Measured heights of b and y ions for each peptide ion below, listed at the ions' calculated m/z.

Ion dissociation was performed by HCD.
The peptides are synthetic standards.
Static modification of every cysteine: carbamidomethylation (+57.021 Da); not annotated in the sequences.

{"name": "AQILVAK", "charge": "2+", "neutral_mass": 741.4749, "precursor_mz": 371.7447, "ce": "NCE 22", "x": [543.386,200.103,430.302,218.150,317.218,313.187,671.445,147.113,336.226,426.271,525.340,272.197,215.655,596.377], "int": [999,480,247,137,113,65,56,52,51,17,9,5,4,2], "label": ["y5","b2","y4","y2","y3","b3","y6","y1","y6^2+","b4","b5","y5^2+","y4^2+","b6"]}

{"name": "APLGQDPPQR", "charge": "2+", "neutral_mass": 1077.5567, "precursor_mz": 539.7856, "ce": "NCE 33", "x": [497.283,504.267,797.390,169.097,910.474,582.288,282.181,612.310,339.203,175.119,740.369,400.230,467.261,455.741,1007.527,904.452,303.178,370.688,399.199,776.394,679.341], "int": [999,276,262,193,157,155,61,46,39,35,34,26,24,12,10,6,6,5,2,2,2], "label": ["y4","y9^2+","y7","b2","y8","b6","b3","y5","b4","y1","y6","y3","b5","y8^2+","y9","b9","y2","y6^2+","y7^2+","b8","b7"]}

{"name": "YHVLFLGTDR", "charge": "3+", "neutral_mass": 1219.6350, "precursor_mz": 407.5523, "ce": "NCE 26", "x": [448.215,660.350,400.198,513.282,561.299,301.130,175.119,391.194,290.146,281.153,196.100,224.611,773.434,708.367,257.145,330.679], "int": [999,346,262,258,171,168,140,113,72,25,22,13,10,7,4,3], "label": ["y4","b5","b3","b4","y5","b2","y1","y3","y2","y5^2+","y3^2+","y4^2+","b6","y6","b4^2+","b5^2+"]}

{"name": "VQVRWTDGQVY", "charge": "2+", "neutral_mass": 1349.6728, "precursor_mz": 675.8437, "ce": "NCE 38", "x": [1070.538,885.458,942.479,182.081,228.134,483.304,281.150,770.431,1123.553,585.307,327.203,1169.606,669.383,443.233,471.743], "int": [999,800,471,455,422,199,186,156,76,71,56,43,41,39,30], "label": ["b9","b7","b8","y1","b2","b4","y2","b6","y9","b10^2+","b3","b10","b5","b7^2+","b8^2+"]}

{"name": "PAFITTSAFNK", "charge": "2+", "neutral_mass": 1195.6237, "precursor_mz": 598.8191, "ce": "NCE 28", "x": [169.097,768.389,316.166,1028.541,881.473,429.250,667.341,1099.578,566.293,261.156,530.297,147.113,408.224,479.261,514.774,718.377,631.345,550.293,789.414,936.483], "int": [999,991,884,774,500,332,295,280,178,162,106,96,74,72,59,33,32,31,30,26], "label": ["b2","y7","b3","y9","y8","b4","y6","y10","y5","y2","b5","y1","y3","y4","y9^2+","b7","b6","y10^2+","b8","b9"]}

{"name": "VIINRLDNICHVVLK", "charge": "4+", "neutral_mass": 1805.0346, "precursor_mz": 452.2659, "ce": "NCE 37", "x": [147.113,260.197,359.265,755.423,213.160,595.393,458.334,596.388,740.906,298.200,531.968,797.448,674.861,724.396,378.215,494.273], "int": [999,482,296,284,263,225,203,107,85,50,39,35,34,33,32,25], "label": ["y1","y2","y3","y6","b2","y5","y4","b5","y12^2+","y5^2+","y13^3+","y13^2+","b11^2+","b12^2+","y6^2+","y12^3+"]}